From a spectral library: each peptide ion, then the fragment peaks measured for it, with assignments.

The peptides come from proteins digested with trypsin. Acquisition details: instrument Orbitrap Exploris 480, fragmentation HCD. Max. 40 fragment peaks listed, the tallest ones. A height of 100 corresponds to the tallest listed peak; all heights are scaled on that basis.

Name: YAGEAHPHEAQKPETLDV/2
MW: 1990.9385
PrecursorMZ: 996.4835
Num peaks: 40
110.072 11 immonium H
110.780 12
227.104 12 PE internal
328.151 18 PET internal
441.236 12 PETL internal
556.264 25 PETLD internal
601.276 47 a6+
629.271 100 b6+
673.344 76 y6+
691.356 33 PHEAQK internal
773.365 14 b14++
773.864 15 b14++ isotope
801.435 18 y7+
814.883 9 b15-H2O++
815.385 11 b15-NH3++
823.887 14 b15++
824.388 21 b15++ isotope
863.389 14 b8+
866.935 17
871.924 16 b16-NH3++
879.934 12
880.433 34 b16++
880.929 48 b16++ isotope
929.441 10 b17-NH3++
937.945 33 b17++
938.444 61 b17++ isotope
946.952 9
947.452 16
987.484 13 precursor-H2O++
987.976 32 precursor-NH3++
992.428 22 b9+
1000.533 11 y9+
1063.467 13 b10+
1131.573 10
1191.530 30 b11+
1208.550 10
1246.623 9
1319.619 64 b12+
1363.696 57 y12+
1365.676 17
Certainty: 99%